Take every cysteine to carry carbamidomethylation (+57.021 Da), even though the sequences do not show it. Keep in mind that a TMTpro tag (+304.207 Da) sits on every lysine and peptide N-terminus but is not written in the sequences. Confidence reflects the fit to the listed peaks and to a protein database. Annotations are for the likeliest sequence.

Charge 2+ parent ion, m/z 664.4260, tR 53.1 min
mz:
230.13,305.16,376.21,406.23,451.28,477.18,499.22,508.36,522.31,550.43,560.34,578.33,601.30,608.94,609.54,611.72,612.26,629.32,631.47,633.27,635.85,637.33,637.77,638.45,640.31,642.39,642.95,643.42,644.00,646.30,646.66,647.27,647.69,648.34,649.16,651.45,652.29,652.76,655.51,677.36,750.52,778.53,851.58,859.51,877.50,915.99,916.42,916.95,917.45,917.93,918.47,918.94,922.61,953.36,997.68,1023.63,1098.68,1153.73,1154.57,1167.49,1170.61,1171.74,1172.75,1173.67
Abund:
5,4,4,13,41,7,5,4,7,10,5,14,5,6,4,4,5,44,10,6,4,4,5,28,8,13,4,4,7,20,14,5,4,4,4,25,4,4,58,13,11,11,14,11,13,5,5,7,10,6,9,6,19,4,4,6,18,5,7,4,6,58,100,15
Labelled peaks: y1+ (451.28) | y2+ (550.43) | y3+ (651.45) | y4+ (750.52) | y5+ (851.58) | y6+ (922.61) | b1+ (406.23) | b2+ (477.18) | b3+ (578.33) | b4+ (677.36) | b5+ (778.53) | b6+ (877.50) | b3-H2O+ (560.34) | b6-H2O+ (859.51) | precursor-H2O++ (655.51) | y3+ isotope (652.29)
Putative IDs:
1. TATVTVK - 0.99
Monoisotopic mass: 1326.8368 Da; Error: +0.5 ppm; Share of listed intensity explained: 34%; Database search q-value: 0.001; Source protein: Cytochrome (KY5_6931, A0A291QJP6)

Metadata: Organism(s): Streptomyces formicae. The peptides result from digestion with trypsin. Spectra from Orbitrap Eclipse, fragmentation method CID. Fragment m/z values are accurate only to about 0.5.